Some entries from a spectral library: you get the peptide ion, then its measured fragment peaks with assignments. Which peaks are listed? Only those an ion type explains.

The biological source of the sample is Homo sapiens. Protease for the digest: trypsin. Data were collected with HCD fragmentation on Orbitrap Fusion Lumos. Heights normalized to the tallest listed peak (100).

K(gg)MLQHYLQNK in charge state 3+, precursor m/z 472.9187
1) 129.102 (I=100) "y1-H2O+"
2) 130.085 (I=24) "y1-NH3+"
3) 136.076 (I=38) "immonium Y"
4) 147.113 (I=59) "y1+"
5) 401.719 (I=29) "y6++"
6) 502.302 (I=29) "y4+"
7) 522.285 (I=44) "y8++"
8) 587.809 (I=66) "y9++"
9) 588.307 (I=69) "y9++ iso1"
10) 802.424 (I=52) "y6+"
Match confidence: firm